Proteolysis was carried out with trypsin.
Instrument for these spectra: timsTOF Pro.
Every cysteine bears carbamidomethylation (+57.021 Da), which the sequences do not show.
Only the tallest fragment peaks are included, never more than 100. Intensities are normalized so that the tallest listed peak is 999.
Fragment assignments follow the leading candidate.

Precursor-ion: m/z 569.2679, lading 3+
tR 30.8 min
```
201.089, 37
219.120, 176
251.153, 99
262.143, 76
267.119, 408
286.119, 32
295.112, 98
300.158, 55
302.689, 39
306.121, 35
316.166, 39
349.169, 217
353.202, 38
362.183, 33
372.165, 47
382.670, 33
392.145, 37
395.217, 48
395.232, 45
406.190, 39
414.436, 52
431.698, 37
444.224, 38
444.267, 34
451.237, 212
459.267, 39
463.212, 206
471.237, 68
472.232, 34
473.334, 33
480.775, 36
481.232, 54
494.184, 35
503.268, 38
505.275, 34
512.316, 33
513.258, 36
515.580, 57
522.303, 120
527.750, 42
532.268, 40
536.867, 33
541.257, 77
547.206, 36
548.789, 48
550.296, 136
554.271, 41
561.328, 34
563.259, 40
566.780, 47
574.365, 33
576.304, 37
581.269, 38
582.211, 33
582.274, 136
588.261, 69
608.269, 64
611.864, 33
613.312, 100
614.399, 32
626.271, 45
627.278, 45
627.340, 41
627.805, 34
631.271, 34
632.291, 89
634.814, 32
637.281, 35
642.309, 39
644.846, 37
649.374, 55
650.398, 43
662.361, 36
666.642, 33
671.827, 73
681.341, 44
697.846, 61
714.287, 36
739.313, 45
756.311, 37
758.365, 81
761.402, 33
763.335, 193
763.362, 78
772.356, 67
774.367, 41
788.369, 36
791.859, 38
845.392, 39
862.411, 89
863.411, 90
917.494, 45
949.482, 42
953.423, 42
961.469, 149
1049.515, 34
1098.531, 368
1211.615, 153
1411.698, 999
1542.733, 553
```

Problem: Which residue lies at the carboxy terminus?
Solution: Lysine [K].

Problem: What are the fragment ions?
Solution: y2 (262.143), y3 (349.169), y4 (463.212), y5 (626.271), y6 (763.335), y7 (862.411), y7²⁺ (431.698), y8 (961.469), y8²⁺ (481.232), y9 (1098.531), y10 (1211.615), y12 (1411.698), y12³⁺ (471.237), y13 (1542.733), b2 (295.112), b5 (608.269), b8²⁺ (472.232), y7-NH3 (845.392), y9-NH3²⁺ (541.257), y12-NH3²⁺ (697.846), y13-NH3²⁺ (763.362), a2 (267.119), prec-H2O³⁺ (563.259), y7+i (863.411)

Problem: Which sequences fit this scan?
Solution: YMAELHVVHYNSDK
Assignment confidence: 0.99